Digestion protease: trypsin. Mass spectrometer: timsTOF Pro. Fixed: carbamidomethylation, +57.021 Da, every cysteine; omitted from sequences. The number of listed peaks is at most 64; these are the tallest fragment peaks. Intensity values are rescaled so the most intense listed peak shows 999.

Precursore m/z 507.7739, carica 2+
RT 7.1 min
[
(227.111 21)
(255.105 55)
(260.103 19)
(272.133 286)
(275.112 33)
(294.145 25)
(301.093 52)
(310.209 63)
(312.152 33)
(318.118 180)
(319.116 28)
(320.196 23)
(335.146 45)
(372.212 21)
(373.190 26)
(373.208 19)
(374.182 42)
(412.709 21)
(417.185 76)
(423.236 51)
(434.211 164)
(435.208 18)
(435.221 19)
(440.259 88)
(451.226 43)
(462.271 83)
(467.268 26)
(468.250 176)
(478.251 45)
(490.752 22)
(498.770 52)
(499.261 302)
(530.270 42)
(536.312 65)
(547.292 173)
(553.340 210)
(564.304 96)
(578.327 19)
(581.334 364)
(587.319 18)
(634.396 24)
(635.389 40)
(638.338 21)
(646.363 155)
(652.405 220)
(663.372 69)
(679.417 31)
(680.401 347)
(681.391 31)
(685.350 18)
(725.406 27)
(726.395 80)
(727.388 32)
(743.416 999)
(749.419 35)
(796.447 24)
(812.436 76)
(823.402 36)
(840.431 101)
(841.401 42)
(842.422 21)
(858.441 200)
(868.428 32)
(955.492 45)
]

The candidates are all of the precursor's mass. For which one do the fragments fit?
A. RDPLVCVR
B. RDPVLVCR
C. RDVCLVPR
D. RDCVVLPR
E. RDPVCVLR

B

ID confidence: high
Annotation: y2 at 335.146 | y3 at 434.211 | y4 at 547.292 | y5 at 646.363 | y6 at 743.416 | y6(2+) at 372.212 | y7 at 858.441 | b2 at 272.133 | b4 at 468.250 | b5 at 581.334 | b6 at 680.401 | b7 at 840.431 | y2-NH3 at 318.118 | y3-NH3 at 417.185 | y4-NH3 at 530.270 | y6-NH3 at 726.395 | b2-NH3 at 255.105 | b4-NH3 at 451.226 | b5-NH3 at 564.304 | b6-NH3 at 663.372 | b7-NH3 at 823.402 | a4 at 440.259 | a5 at 553.340 | a6 at 652.405 | a7 at 812.436 | parent-H2O(2+) at 498.770 | parent-NH3(2+) at 499.261 | internal-VC at 260.103 | internal-PVL at 310.209 | internal-DPV at 312.152